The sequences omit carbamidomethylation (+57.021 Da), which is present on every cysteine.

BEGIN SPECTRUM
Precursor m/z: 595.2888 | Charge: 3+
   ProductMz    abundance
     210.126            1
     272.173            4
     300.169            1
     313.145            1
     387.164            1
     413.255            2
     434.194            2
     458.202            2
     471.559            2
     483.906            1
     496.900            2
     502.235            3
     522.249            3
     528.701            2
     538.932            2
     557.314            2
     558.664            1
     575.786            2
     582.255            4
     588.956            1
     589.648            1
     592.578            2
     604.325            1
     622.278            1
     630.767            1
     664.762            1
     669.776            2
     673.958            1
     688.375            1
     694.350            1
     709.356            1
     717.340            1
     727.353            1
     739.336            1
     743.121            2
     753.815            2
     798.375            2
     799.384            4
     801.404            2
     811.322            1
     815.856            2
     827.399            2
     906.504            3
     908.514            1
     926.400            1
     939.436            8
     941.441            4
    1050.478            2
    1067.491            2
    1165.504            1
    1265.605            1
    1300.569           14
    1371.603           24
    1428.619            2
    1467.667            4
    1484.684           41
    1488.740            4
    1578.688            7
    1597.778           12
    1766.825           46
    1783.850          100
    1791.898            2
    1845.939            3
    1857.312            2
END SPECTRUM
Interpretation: WLLAHCGRPQTECR
Confidence in the match: probable, 90%
Mods: only the fixed ones
Chemical formula: C75H118N26O21S2
Calculated mass: 1782.8406 Da
Precursor mass error: +2.2 ppm
Share of listed intensity explained: 60%
Cleavages seen: 6 of 13
Measured neutral mass: 1782.845 Da
Residues the ladder does not order: G7-R14
Labelled peaks: 272.173 [a2]; 300.169 [b2]; 387.164 [y6-NH3(2+)]; 413.255 [b3]; 502.235 [y8(2+)]; 582.255 [y9(2+)]; 799.384 [y13(2+)]; 1300.569 [y10]; 1371.603 [y11]; 1467.667 [y12-NH3]; 1484.684 [y12]; 1597.778 [y13]; 1783.850 [precursor]

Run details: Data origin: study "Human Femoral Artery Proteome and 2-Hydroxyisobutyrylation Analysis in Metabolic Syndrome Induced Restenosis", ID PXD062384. Taxon: Homo sapiens. The sample was digested using trypsin. Analysis was carried out on timsTOF Pro. Note that fragments of known charge are reported as if singly charged.